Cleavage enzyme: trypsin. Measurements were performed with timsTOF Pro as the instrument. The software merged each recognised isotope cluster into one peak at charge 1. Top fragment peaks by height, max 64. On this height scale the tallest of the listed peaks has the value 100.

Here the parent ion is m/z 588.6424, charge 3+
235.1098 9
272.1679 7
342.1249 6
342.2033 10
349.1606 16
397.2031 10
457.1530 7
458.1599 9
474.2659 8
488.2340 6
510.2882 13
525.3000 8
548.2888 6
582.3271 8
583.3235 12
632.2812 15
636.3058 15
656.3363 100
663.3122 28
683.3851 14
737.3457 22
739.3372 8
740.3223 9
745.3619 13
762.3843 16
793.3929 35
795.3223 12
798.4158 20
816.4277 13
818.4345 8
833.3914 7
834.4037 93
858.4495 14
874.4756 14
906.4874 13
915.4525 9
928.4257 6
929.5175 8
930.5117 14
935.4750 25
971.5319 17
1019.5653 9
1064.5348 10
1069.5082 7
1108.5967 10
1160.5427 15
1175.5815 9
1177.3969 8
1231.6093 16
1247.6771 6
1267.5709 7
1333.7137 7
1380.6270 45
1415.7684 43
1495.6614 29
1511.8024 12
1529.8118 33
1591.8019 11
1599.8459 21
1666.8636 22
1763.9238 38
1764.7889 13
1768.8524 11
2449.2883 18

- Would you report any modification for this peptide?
  No, there is none to report.

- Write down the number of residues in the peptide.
  Its length is 16 residues.

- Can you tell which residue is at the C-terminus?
  Arginine (R)

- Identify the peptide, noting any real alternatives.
  - PHNPADILLHPTGEPR | 0.99

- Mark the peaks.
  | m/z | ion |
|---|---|
| 656.3363 | y6 |
| 1415.7684 | y13 |
| 1763.9238 | precursor |
| 793.3929 | y7 |
| 1529.8118 | y14 |
| 1666.8636 | y15 |
| 971.5319 | b9 |
| 349.1606 | b3 |
| 632.2812 | b6 |
| 858.4495 | b8 |
| 906.4874 | y8 |
| 510.2882 | y9(2+) |
| 745.3619 | b7 |
| 1511.8024 | y14-H2O |
| 342.2033 | internal DIL |
| 1108.5967 | b10 |
| 397.2031 | y7(2+) |
| 1019.5653 | y9 |
| 272.1679 | y2 |
| 1247.6771 | y11 |

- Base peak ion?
  mz=656.3363; ion=y6; description=the last 6 residues (PTGEPR), charge 1+

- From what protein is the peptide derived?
  Tensin-1 (TNS1, Q9HBL0), residues 1112 to 1127.

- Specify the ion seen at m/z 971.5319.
  It is b9 at m/z 971.5319: the first 9 residues (PHNPADILL), charge 1+.

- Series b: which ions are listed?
  b3, b6, b7, b8, b9 and b10.